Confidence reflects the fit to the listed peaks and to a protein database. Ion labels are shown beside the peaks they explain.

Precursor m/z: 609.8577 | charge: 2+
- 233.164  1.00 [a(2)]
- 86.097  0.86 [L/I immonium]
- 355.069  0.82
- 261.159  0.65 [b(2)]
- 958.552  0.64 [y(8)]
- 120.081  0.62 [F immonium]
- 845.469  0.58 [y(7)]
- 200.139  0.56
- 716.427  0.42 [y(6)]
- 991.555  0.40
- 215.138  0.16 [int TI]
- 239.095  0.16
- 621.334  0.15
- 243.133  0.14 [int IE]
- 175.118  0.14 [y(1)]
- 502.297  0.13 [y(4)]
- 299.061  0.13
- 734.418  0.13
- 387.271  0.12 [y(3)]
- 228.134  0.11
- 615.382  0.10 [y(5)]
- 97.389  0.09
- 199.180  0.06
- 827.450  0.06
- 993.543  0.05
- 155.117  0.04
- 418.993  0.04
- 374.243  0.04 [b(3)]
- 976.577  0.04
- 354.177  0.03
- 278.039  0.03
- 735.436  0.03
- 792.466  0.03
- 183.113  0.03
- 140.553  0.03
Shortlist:
1) FLIETIDIVR - 99%
Calculated monoisotopic mass: 1217.7020 Da; Precursor error: -0.9 ppm; Bonds covered: 7 of 9; Taxon: Saccharomyces cerevisiae; Precursor neutral mass: 1217.701 Da; Order taken from the database: F1-L2, I8-V9

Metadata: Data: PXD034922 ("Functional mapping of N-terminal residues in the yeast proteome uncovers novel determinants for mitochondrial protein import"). Organism(s): Saccharomyces cerevisiae. Experimental condition: strain: BY4741; material: cells; genotype: NAT3-protein A tagged; treatment: bait Nat3p (NatB); extract: IgG affinity purification of translating ribosomes (sel-TRAP). Protease for the digest: trypsin. The instrument was Q Exactive, and the fragmentation method was HCD.